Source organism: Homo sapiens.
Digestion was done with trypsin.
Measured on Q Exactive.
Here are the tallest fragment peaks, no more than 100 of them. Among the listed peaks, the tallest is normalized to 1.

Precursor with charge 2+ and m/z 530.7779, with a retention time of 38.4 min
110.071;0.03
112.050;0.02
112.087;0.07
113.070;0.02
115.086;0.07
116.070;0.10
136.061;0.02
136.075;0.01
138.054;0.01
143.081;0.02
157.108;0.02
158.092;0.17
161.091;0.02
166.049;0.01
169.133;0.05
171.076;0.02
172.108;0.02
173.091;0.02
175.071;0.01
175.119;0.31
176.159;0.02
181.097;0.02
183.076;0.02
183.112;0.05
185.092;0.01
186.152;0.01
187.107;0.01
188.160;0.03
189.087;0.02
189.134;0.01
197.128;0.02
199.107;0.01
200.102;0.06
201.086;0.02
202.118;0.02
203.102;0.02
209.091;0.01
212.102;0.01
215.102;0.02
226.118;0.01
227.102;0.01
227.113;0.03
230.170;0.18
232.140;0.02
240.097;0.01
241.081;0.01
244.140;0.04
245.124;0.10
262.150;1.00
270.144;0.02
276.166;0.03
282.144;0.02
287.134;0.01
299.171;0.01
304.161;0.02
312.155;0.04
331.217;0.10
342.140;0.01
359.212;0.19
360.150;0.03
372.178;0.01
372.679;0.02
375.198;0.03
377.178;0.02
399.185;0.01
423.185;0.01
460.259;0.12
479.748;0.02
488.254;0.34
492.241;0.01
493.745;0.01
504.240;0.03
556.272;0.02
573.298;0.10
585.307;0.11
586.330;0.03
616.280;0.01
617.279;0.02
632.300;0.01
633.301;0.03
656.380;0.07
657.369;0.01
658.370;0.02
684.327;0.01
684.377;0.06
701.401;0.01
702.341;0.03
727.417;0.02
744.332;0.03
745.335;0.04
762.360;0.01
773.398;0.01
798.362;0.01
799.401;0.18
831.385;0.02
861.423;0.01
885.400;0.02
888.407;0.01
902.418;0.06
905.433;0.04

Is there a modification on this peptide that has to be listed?
Yes: a TMT 6/10/11-plex tag on the N-terminus.

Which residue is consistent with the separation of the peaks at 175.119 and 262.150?
A difference of 87.031 is observed; it matches serine (S), residue mass 87.032.

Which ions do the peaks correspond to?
{"imm R-NH3": 112.087, "y1-H2O": 157.108, "y1-NH3": 158.092, "internal PV-CO": 169.133, "y1": 175.119, "internal VD-CO": 187.107, "internal PV": 197.128, "internal EP-CO": 199.107, "internal EP-H2O": 209.091, "internal VD": 215.102, "internal EP": 227.102, "whole tag": 230.170, "y2-H2O": 244.140, "y2-NH3": 245.124, "y2": 262.150, "internal PVD": 312.155, "a1": 331.217, "b1": 359.212, "y3-NH3": 360.150, "y3": 377.178, "internal PVDS": 399.185, "a2": 460.259, "b2": 488.254, "y5-NH3": 556.272, "y5": 573.298, "b3": 585.307, "a4": 656.380, "y6-H2O": 684.327, "b4": 684.377, "y6": 702.341, "b5": 799.401}

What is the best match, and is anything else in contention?
(tmt)-EEPVDSR
Estimated confidence: very high, 99%

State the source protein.
Methyl-CpG-binding protein 2 (MECP2, P51608), residues 472 to 478.

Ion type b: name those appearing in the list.
b1, b2, b3, b4 and b5.